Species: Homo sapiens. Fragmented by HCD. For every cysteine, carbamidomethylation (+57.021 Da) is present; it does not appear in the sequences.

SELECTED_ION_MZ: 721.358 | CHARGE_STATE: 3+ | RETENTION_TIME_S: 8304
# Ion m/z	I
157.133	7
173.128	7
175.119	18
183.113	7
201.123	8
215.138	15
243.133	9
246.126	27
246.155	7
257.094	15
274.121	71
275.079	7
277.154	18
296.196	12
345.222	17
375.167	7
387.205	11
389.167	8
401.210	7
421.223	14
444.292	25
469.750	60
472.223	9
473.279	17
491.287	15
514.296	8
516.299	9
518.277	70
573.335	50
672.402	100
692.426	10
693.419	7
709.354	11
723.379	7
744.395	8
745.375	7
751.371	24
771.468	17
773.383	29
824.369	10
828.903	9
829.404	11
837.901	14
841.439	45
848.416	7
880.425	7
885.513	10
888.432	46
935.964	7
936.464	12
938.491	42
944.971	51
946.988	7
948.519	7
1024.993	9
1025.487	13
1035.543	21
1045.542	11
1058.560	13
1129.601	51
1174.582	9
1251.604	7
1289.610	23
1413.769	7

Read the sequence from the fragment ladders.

The neutral mass calculated from the precursor m/z 721.358 and charge 3+ is 2161.052 Da.

Take water plus a proton (19.018) as the start and read the y series from the C-terminus:
y1 175.119: +156.101 = R
y2 246.155: +71.036 = A
y3 345.222: +99.067 = V
y4 444.292: +99.070 = V
y5 573.335: +129.043 = E
y6 672.402: +99.067 = V
y7 771.468: +99.066 = V
y8 885.513: +114.045 = N
y9 1045.542: +160.029 = C(+57.02)
y10 1174.582: +129.040 = E
y11 1289.610: +115.028 = D
Remainder from the last y ion to MH+: 872.45 = a stretch that the mass alone does not identify

b ladder (N-terminus first), start = proton (1.007):
b2 274.121: +273.114 = perhaps C(+57.02) + L/I, or S + W (order unknown)
b3 387.205: +113.084 = L/I

Across the two ladders, b 387.205 to the complement of y 1289.610: 486.25 = a stretch that the mass alone does not identify

Result: <273.114>L<486.25>DECNVVEVVAR, incomplete where a mass is shown. Leu and Ile weigh the same, so both are written L.

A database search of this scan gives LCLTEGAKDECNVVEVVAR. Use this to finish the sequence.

Gap 273.114 -> LC[Carbamidomethyl] (273.115)
Gap 486.25 -> TEGAK (486.244)
Total: 2161.051 Da calculated, 2161.052 Da from the precursor.

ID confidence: 0.99
Fragment assignments: y6 = 672.40 | b2 = 274.12 | y17++ = 944.97 | y5 = 573.34 | y16++ = 888.43 | y14++ = 773.38 | a2 = 246.13 | y4 = 444.29 | y11 = 1289.61 | y1 = 175.12 | y3 = 345.22 | y7 = 771.47 | internal LT = 215.14 | y15++ = 837.90 | y18++ 13C = 1025.49 | y17-NH3++ = 936.46 | b3 = 387.21 | y15-H2O++ 13C = 829.40 | y9 = 1045.54 | y12++ = 709.35 | y8 = 885.51 | y18++ = 1024.99 | y15-H2O++ = 828.90 | y10 = 1174.58 | y2 = 246.16 | internal CN = 275.08 | y17-H2O++ = 935.96 | internal CLT = 375.17